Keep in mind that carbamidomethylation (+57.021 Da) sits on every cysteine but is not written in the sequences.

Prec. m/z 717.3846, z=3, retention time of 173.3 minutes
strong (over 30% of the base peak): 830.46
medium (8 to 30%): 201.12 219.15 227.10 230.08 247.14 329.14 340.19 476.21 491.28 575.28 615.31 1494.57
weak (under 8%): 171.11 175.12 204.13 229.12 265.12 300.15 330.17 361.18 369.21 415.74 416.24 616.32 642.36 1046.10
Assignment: FVNDVPTGIYTIPEISSIGK
Reliability: 90%
Elemental formula: C99H156N22O31; Precursor error: +0.6 ppm; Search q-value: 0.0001; Source protein: Soluble pyridine nucleotide transhydrogenase (sthA, P57112); Observed mass: 2149.132 Da
Interpreted peaks: y8 (830.46); a2 (219.15); internal-PE (227.10); b4 (476.21); internal-IS (201.12); y5 (491.28); internal-ND (230.08); internal-VND (329.14); b2 (247.14); internal-IPE (340.19); b5 (575.28); y8^2 isotope (416.24); y8^2 (415.74); internal-PTGI (369.21); y2 (204.13); b3 (361.18); internal-YT (265.12); internal-GI (171.11)

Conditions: Sample organism: Pseudomonas aeruginosa PAO1. The sample: material: cells; medium: M9 minimal medium; time: 16 h (mid-log phase). Proteins were subjected to digestion with trypsin. Note that the instrument was Q Exactive.